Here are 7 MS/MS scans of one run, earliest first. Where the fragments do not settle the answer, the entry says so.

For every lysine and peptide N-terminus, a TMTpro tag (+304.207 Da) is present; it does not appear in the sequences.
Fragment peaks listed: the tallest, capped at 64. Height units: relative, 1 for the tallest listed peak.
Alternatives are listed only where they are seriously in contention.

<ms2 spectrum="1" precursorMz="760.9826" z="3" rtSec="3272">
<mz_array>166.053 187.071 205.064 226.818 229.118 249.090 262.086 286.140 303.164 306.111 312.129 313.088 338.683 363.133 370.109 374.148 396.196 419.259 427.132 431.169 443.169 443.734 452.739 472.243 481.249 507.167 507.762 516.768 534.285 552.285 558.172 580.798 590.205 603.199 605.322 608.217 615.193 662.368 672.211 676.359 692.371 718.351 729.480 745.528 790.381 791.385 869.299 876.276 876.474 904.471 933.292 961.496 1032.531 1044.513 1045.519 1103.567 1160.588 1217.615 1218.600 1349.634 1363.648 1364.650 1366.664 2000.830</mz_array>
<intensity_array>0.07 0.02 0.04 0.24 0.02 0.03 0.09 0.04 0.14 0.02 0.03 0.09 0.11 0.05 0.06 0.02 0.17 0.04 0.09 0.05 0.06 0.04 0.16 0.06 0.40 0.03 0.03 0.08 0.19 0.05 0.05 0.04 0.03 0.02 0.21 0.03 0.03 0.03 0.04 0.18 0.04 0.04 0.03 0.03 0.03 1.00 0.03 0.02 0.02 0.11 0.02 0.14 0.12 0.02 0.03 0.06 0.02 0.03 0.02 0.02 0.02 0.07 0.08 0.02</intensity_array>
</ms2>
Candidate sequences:
1) NDAADLGAAGGMGGM(+15.99)GGMGGM(+31.99)M | 50%
2) NDAADLGAAGGMGGM(+15.99)GGMGGMM(+31.99) | 20%
3) NDAADLGAAGGM(+15.99)GGMGGMGGM(+31.99)M | 15%
Measured neutral mass: 2279.926 Da
Annotation for the leading candidate: 791.385 (b5+), 605.322 (b3+), 534.285 (b2+), 676.359 (b4+), 961.496 (b7+), 1032.531 (b8+), 904.471 (b6+), 427.132 (y4+), 262.086 (int(GGM(+15.99))), 313.088 (y2+), 1103.567 (b9+), 370.109 (y3+), 558.172 (y5+), 205.064 (int(GM(+15.99))), 672.211 (y7+), 419.259 (b1+), 286.140 (int(DLG)), 615.193 (y6+), 869.299 (y10-CH4SO+), 1217.615 (b11+), 187.071 (int(DA)), 1160.588 (b10+), 876.474 (a6+), 933.292 (y10+), 229.118 (int(DL)), 876.276 (y9+)

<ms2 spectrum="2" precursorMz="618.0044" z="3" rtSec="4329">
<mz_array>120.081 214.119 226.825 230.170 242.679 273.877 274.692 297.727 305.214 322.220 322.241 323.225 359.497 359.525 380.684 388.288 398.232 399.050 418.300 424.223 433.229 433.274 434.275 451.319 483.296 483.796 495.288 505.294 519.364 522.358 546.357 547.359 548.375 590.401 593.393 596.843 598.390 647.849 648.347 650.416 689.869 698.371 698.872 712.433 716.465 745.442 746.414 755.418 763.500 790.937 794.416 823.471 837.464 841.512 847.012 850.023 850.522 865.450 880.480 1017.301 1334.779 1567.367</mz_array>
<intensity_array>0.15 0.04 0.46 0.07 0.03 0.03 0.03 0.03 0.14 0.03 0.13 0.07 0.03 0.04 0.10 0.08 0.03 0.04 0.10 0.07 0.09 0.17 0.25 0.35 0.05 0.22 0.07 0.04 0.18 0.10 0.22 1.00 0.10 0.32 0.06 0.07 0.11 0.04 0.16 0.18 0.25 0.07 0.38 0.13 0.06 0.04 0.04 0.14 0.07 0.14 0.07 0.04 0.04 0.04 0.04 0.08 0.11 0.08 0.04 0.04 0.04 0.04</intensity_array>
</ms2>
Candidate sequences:
1) W(+3.99)GQNAFQNFK | 40%
Measured neutral mass: 1850.991 Da
Annotation: 451.319 (y1+), 120.081 (F immonium), 305.214 (tag ion), 712.433 (y3+), 598.390 (y2+), 865.450 (b5+), 794.416 (b4+), 495.288 (b1+), 823.471 (y4-NH3+)

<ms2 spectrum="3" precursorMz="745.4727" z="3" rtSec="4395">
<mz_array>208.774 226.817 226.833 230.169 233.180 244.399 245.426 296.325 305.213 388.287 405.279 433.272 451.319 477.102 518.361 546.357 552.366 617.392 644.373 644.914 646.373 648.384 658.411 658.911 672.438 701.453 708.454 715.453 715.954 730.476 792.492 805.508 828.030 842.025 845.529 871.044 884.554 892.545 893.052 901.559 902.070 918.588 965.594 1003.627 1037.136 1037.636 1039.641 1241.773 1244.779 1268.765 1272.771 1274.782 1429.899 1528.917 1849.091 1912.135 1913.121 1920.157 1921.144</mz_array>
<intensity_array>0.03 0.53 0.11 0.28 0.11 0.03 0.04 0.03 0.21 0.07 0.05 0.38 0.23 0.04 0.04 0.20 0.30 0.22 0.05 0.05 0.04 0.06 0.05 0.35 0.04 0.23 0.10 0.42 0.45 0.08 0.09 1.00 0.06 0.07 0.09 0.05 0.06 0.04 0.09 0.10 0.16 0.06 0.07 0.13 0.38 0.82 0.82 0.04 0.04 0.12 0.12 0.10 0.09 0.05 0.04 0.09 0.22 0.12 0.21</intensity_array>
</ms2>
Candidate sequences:
1) QLALD(-18.01)GKLPGVTK | 90%
Measured neutral mass: 2233.396 Da | Order not fixed by the main ion series: D5-K7
Annotation: 805.508 (y5+), 715.954 (b8++ M+1), 715.453 (b8++), 433.272 (b1+), 658.911 (b7++), 552.366 (y2+), 451.319 (y1+), 617.392 (b3+), 305.213 (tag ion), 546.357 (b2+), 708.454 (y4+), 792.492 (b10++), 1429.899 (b8+), 893.052 (y12-NH3++), 730.476 (b4+), 842.025 (b11++), 918.588 (y6+), 405.279 (a1+), 518.361 (a2+), 892.545 (b12++)

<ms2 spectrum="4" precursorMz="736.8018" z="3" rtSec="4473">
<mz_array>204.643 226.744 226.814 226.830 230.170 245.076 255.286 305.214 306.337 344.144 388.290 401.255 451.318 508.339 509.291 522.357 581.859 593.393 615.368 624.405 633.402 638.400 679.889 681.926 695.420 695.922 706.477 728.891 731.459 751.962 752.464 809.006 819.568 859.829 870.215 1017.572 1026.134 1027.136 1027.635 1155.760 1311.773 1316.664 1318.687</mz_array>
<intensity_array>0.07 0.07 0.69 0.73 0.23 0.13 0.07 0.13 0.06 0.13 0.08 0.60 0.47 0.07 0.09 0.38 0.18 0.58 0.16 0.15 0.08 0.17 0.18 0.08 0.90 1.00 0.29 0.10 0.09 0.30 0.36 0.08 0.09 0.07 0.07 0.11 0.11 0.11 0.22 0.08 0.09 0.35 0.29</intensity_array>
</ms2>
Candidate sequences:
1) KLAD(-18.01)SGLNIIAAK | 55%
2) KLADS(-18.01)GLNIIAAK | 30%
Measured neutral mass: 2207.384 Da
Annotation for the leading candidate: 695.922 (b8++ M+1), 695.420 (b8++), 593.393 (y3+), 451.318 (y1+), 522.357 (y2+), 752.464 (b9++ M+1), 751.962 (b9++), 706.477 (y4+), 581.859 (b6++), 638.400 (b7++), 305.214 (tag ion), 819.568 (y5+)

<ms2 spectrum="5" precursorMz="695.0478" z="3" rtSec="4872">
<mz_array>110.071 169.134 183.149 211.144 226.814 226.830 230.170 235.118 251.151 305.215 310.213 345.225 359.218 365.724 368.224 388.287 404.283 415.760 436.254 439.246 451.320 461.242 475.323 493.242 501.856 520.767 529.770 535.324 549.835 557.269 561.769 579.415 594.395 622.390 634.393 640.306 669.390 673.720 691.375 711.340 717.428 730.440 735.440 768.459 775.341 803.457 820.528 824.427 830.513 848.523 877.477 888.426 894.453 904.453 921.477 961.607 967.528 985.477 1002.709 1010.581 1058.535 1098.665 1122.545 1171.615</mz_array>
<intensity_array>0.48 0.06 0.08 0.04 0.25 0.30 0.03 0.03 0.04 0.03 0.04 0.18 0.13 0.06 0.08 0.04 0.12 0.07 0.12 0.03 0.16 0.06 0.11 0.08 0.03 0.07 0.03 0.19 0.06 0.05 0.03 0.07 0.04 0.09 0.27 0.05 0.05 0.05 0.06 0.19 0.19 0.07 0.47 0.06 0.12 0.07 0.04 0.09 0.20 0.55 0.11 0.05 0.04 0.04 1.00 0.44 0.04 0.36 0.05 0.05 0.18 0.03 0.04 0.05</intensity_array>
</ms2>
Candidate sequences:
1) MVVTLIHPIAM(+15.99)D(-18.01)DGLR | 45%
2) MVVTLIHPIAM(+15.99)DD(-18.01)GLR | 45%
Measured neutral mass: 2082.122 Da
Annotation for the leading candidate: 921.477 (y9-CH4SO+), 848.523 (b5+), 110.071 (H immonium), 735.440 (b4+), 961.607 (b6+), 985.477 (y9+), 634.393 (b3+), 830.513 (b5-H2O+), 535.324 (b2+), 717.428 (b4-H2O+), 711.340 (y7-CH4SO+), 345.225 (y3+), 1058.535 (y10-CH4SO+), 436.254 (b1+), 775.341 (y7+), 824.427 (y8-CH4SO+), 493.242 (y9++), 183.149 (int(PI-CO)), 549.835 (b7++), 461.242 (y9-CH4SO++), 673.720 (precursor-CH4SO+++), 1171.615 (y11-CH4SO+), 640.306 (y6-CH4SO+), 557.269 (y5+), 888.426 (y8+), 1122.545 (y10+), 820.528 (a5+), 211.144 (int(PI)), 251.151 (int(IH)), 305.215 (tag ion), 561.769 (y10++), 1098.665 (b7+), 529.770 (y10-CH4SO++), 235.118 (int(HP))

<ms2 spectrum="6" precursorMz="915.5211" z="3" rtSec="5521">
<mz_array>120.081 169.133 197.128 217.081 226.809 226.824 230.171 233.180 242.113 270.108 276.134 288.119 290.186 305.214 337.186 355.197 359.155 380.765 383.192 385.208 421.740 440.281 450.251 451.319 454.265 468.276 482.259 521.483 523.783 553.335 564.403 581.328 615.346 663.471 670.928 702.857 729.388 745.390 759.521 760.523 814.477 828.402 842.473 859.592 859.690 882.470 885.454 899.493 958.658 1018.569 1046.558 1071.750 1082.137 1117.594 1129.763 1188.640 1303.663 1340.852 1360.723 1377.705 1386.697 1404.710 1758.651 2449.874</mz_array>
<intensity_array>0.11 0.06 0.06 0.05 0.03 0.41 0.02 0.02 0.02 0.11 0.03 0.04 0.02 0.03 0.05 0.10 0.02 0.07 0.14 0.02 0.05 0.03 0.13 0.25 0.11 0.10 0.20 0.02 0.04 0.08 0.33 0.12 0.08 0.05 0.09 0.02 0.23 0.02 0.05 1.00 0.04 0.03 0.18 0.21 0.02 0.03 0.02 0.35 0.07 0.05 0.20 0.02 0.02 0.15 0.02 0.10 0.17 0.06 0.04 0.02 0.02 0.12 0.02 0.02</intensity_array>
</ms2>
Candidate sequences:
1) YFNLGFAADTPN(+0.98)GLVVPVIK | 90%
Measured neutral mass: 2743.541 Da | Order not fixed by the main ion series: P11-G13
Annotation: 760.523 (y4+), 899.493 (b5+), 564.403 (y2+), 451.319 (y1+), 729.388 (b3+), 859.592 (y5+), 482.259 (int(PN(+0.98)GLV)), 1046.558 (b6+), 842.473 (b4+), 1303.663 (b9+), 1117.594 (b7+), 383.192 (int(PN(+0.98)GL)), 1404.710 (b10+), 581.328 (int(PN(+0.98)GLVV)), 120.081 (F immonium), 270.108 (int(PN(+0.98)G)), 468.276 (b1+), 1188.640 (b8+), 670.928 (y10++), 615.346 (b2+), 380.765 (y4++), 958.658 (y6+), 197.128 (int(VP)), 169.133 (int(VP-CO)), 1340.852 (y10+), 217.081 (int(DT)), 1018.569 (a6+), 663.471 (y3+), 814.477 (y13++), 288.119 (int(ADT)), 440.281 (a1+), 305.214 (tag ion), 276.134 (int(GFA)), 882.470 (b5-NH3+), 385.208 (int(N(+0.98)GLV)), 1386.697 (b10-H2O+), 359.155 (int(AADT)), 1071.750 (y7+)

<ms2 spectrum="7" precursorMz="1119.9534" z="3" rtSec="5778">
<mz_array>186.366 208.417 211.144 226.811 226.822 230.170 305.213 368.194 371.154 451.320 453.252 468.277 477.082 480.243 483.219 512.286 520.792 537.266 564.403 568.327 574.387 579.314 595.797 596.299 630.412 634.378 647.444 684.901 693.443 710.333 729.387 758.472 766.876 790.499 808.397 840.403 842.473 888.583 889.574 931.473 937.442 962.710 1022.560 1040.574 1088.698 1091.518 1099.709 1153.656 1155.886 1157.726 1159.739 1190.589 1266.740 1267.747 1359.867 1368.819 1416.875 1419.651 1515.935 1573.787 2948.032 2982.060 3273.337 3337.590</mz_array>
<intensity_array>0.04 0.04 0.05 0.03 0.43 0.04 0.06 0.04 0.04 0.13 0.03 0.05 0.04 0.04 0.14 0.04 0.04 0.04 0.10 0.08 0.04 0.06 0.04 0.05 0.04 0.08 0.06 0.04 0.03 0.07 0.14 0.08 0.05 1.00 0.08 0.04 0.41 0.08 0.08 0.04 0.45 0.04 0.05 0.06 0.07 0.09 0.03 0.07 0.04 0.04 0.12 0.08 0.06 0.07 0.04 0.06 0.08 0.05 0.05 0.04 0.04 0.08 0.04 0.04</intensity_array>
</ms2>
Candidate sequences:
1) YFNLPTILTTSFETGPN(+0.98)GPLVPELK | 90%
Measured neutral mass: 3356.838 Da | Order not fixed by the main ion series: F2-N3, P5-T6, T9-G15, P16-G18, P19-L20
Annotation: 790.499 (y4+), 842.473 (b4+), 729.387 (b3+), 451.320 (y1+), 564.403 (y2+), 889.574 (y5+), 1153.656 (b7+), 1267.747 (b8+ M+1), 1368.819 (y10+), 1040.574 (b6+), 1266.740 (b8+), 305.213 (tag ion), 579.314 (int(PN(+0.98)GPLV)), 468.277 (b1+), 211.144 (int(LP)), 1022.560 (b6-H2O+), 480.243 (int(PN(+0.98)GPL)), 371.154 (int(TGPN(+0.98))), 684.901 (y10++), 1099.709 (y7+), 693.443 (y3+)

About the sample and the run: The proteins were cleaved with trypsin. Spectrometer: Orbitrap Fusion Lumos.